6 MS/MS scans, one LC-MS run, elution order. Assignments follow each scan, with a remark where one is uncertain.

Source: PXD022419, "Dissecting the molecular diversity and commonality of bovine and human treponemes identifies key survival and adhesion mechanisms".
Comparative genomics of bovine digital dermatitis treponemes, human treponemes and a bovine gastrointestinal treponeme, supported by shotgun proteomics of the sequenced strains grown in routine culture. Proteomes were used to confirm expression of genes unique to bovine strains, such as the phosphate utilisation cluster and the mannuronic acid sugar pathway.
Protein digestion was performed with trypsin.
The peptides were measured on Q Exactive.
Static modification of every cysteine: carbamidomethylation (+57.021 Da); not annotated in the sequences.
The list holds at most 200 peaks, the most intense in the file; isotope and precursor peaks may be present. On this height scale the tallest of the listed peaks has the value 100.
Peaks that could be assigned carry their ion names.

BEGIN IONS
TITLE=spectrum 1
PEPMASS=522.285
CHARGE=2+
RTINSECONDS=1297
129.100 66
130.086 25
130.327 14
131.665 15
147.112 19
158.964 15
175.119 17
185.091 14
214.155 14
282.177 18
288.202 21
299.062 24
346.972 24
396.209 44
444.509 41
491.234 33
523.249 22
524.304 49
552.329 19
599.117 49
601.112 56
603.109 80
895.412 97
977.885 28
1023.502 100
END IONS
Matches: unknown

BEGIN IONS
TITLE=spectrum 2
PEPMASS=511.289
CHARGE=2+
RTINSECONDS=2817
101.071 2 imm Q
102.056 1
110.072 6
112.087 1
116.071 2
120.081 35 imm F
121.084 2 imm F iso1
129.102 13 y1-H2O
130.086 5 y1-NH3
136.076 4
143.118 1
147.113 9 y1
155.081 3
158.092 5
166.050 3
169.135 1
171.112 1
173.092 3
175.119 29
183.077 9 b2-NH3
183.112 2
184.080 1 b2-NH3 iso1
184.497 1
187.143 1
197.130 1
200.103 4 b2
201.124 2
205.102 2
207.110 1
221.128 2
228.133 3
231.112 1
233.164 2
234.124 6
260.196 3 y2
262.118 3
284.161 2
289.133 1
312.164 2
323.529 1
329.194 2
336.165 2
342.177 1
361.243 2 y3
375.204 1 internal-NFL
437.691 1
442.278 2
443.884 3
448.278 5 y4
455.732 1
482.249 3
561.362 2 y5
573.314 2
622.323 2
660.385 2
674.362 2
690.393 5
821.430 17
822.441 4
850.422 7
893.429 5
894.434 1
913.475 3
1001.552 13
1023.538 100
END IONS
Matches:
#1 AQNFLSTLK, 0.95
Modified residues: none

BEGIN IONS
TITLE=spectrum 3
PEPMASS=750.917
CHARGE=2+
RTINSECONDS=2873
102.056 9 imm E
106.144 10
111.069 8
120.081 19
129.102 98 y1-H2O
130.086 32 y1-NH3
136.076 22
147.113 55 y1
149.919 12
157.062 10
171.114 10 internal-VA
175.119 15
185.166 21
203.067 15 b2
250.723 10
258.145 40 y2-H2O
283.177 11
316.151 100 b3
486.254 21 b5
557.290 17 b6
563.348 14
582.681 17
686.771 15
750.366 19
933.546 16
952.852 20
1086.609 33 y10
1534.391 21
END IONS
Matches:
#1 SDLVAALKQEAVEK, 0.90
Modified residues: none

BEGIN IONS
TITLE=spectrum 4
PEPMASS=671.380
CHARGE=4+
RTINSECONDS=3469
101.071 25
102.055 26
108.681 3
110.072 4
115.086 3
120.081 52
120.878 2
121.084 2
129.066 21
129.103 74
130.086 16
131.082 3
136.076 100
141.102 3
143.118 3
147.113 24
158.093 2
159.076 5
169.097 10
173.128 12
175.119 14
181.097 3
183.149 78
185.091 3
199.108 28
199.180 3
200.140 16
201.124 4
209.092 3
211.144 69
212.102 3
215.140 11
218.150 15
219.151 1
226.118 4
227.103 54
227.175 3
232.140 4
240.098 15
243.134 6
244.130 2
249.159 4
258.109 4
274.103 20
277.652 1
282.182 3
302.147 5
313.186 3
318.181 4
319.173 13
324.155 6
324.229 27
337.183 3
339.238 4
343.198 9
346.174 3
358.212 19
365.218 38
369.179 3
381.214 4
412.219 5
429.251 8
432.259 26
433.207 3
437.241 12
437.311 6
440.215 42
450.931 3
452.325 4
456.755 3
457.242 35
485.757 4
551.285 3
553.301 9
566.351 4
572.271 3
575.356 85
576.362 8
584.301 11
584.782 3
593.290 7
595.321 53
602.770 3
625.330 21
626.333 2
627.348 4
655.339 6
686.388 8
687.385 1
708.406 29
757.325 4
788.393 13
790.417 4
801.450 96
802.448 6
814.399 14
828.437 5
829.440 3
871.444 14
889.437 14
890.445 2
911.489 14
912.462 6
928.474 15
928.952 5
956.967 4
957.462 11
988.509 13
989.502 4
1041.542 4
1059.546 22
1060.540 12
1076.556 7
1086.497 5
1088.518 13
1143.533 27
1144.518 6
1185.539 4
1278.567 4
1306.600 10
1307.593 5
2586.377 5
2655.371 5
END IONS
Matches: no reliable match
Some peaks fit a peptide that may have been co-isolated: KDVNPAYTVAKPIILEQPEPIFAK (4+), giving y1 147.113, y2 218.150, b2 244.130, b3 343.198, y3 365.218, b4 457.242, y5 575.356, b6 625.330, b7 788.393, y7 801.450, b8 889.437, b9 988.509, b10 1059.546

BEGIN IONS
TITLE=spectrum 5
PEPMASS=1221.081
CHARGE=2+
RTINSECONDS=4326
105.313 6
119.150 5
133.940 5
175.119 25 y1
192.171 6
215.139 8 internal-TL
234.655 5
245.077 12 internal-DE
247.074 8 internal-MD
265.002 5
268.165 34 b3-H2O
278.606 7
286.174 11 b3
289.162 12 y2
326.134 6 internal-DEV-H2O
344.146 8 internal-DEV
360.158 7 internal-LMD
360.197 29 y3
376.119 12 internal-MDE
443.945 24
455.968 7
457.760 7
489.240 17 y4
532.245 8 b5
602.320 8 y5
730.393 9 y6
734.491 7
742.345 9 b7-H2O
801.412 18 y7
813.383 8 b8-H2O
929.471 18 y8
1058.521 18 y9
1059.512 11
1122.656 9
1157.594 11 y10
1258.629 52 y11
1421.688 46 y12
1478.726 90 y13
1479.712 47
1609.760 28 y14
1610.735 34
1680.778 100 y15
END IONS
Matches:
#1 ATLMDEVAMGYTVEQAQIEANR via the M+1 peak, 0.90
Modified residues: none

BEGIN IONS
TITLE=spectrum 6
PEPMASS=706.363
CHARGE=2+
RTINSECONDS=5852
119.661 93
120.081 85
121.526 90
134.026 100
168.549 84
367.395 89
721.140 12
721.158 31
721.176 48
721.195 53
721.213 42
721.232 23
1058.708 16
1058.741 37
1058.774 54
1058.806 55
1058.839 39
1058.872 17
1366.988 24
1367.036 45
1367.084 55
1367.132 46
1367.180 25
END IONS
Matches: no peptide assigned